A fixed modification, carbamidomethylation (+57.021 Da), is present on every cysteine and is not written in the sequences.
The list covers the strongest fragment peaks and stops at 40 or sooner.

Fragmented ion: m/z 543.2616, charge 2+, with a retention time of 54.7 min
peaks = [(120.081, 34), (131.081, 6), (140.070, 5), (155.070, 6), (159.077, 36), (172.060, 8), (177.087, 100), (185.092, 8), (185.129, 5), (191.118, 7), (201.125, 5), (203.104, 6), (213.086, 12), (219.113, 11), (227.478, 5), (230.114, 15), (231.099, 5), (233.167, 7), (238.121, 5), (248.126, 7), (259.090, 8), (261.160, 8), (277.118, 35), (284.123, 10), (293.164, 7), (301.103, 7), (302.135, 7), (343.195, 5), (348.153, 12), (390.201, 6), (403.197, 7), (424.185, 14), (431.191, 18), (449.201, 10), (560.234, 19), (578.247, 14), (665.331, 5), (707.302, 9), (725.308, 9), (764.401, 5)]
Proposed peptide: ETAFEFLASA - near certain
Chemical formula: C50H72N10O17 | Monoisotopic mass: 1084.5077 Da | Mass error: +0.9 ppm | Intensity explained: 83% | Bond coverage: 7 of 9 | Protein: Malate dehydrogenase, cytoplasmic (MDH1, Q3T145) | Residues: 325-334 | Precursor neutral mass: 1084.509 Da
Fragment annotation: 120.081: imm. F | 159.077: y2-H2O | 177.087: y2 | 185.129: internal-LA | 191.118: internal-AF-CO | 203.104: a2 | 213.086: b2-H2O | 219.113: internal-AF | 230.114: y3-H2O | 231.099: b2 | 233.167: internal-FL-CO | 248.126: y3 | 261.160: internal-FL | 277.118: internal-FE | 284.123: b3-H2O | 302.135: b3 | 343.195: y4-H2O | 348.153: internal-AFE | 390.201: internal-EFL | 424.185: internal-FEF | 431.191: b4-H2O | 449.201: b4 | 560.234: b5-H2O | 578.247: b5 | 707.302: b6-H2O | 725.308: b6

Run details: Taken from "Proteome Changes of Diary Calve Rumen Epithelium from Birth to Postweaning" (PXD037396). The sample was sourced from Bos taurus. Recorded for this sample: strain: Holstein; material: rumen epithelium. Protein digestion was performed with trypsin. Instrument = Q Exactive HF; fragmentation = HCD.